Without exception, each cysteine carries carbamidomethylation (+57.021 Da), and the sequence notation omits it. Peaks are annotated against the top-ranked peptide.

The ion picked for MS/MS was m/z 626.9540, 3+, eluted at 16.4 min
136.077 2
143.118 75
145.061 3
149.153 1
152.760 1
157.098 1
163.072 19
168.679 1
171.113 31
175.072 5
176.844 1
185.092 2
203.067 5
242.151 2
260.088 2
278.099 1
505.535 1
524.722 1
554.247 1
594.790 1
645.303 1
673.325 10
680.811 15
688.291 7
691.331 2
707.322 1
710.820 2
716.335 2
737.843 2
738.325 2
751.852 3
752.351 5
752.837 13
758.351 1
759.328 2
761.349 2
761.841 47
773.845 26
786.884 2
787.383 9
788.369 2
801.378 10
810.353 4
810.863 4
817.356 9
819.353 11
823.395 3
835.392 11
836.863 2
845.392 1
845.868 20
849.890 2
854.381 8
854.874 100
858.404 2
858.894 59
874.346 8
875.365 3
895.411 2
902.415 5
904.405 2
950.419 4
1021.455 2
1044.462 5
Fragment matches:
y2+: 163.072
y3+: 278.099
y7+: 691.331
y9+: 835.392
y10+: 950.419
y11+: 1021.455
y15++: 761.841
y16++: 819.353
y17++: 854.874
y18++: 904.405
b2+: 171.113
b3+: 242.151
b8+: 858.404
b10+: 1044.462
b15++: 751.852
b16++: 801.378
b17++: 858.894
b18++: 902.415
y2-H2O+: 145.061
y3-H2O+: 260.088
y7-H2O+: 673.325
y8-NH3+: 761.349
y15-H2O++: 752.837
y16-H2O++: 810.353
y17-H2O++: 845.868
y18-H2O++: 895.411
b17-H2O++: 849.890
a2+: 143.118
int DS-CO: 175.072
int DS: 203.067
b15++ 13C: 752.351
Likeliest peptide: AVADTRDQ(deam)ADGSRASVDSG
Confidence: 99%
Explained intensity: 79%; Bond coverage: 12 of 18; Protein match: Polymeric immunoglobulin receptor (PIGR, P01833); Position in protein: 610-628; Observed mass: 1877.840 Da

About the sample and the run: Organism of origin: Homo sapiens. Experimental condition: material: breast milk. Fragmentation: HCD.